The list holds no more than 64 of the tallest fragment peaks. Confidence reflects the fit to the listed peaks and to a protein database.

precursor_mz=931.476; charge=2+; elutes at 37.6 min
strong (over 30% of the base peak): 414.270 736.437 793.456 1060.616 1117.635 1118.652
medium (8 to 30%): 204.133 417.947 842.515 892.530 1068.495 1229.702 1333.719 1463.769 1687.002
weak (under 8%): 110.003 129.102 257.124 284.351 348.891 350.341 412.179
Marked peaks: 129.102 = y1-H2O | 204.133 = y2 | 257.124 = internal-AGQ | 414.270 = y4 | 736.437 = y7 | 793.456 = y8 | 892.530 = y9 | 1060.616 = y11 | 1068.495 = b12 | 1117.635 = y12 | 1333.719 = y14
Proposed sequence: AAAGQESEGPAVGPPQPLGK isolated at M+1
Posterior probability: 90%
PTMs: none
Formula: C80H129N23O28
Source protein: AT-rich interactive domain-containing protein 1A (ARID1A, O14497)
Protein positions: 52-71
Organism: Homo sapiens
Measured neutral mass: 1860.937 Da (M+1 peak)
Order not shown by the fragments: A1-E6, S7-E8, P10-A11, P14-Q16, P17-L18, G19-K20

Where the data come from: The sample analysed here came from Homo sapiens. Digestion was done with trypsin. Fragmentation was done with HCD.